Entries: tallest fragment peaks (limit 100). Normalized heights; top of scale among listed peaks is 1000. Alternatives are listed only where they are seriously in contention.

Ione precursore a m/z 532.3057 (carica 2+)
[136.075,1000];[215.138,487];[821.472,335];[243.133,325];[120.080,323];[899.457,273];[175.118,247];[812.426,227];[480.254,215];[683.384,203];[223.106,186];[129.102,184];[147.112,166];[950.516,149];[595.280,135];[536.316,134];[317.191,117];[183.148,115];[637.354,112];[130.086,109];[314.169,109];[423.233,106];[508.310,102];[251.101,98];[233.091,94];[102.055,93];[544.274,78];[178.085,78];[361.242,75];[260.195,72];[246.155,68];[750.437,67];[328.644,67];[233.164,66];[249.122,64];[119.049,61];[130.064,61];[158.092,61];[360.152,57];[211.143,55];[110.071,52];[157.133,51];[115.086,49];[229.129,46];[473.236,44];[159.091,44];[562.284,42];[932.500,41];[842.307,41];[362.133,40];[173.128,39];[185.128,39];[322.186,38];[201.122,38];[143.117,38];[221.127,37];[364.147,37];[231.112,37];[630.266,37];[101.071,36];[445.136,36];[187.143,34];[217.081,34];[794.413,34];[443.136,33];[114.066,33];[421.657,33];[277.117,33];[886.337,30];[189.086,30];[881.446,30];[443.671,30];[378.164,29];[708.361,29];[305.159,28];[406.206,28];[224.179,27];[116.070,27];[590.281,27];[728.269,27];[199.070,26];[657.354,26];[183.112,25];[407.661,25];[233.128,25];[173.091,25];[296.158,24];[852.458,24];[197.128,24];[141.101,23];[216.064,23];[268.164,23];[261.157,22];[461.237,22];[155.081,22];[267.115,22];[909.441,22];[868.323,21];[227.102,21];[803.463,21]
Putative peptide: IEAIEFTIK (0.99)
Chemical formula: C50H82N10O15 | Calculated mass: 1062.5961 Da | Precursor error: +0.7 ppm | Backbone bonds with an ion: 8 of 8 | Order not fixed by the main ion series: none
Peak assignments: 215.14 -> a2, 821.47 -> y7, 243.13 -> b2, 120.08 -> imm F, 129.10 -> y1-H2O, 147.11 -> y1, 950.52 -> y8, 637.35 -> y5, 130.09 -> y1-NH3, 314.17 -> b3, 508.31 -> y4, 102.06 -> imm E, 361.24 -> y3, 260.20 -> y2, 750.44 -> y6, 360.15 -> EFT-H2O internal, 932.50 -> y8-H2O, 378.16 -> EFT internal, 296.16 -> b3-H2O, 461.24 -> AIEF internal, 803.46 -> y7-H2O

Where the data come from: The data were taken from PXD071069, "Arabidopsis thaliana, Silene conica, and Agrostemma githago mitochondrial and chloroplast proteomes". Conditions of this sample: organism: Arabidopsis thaliana; strain: Col-0; material: purified chloroplasts from rosette leaves; time: about 9 weeks after sowing; medium: potting mix, short day (10 h light); extract: PreOmics iST lysis, S-trap tryptic digest. Enzyme: trypsin. Setup: Q Exactive HF, HCD.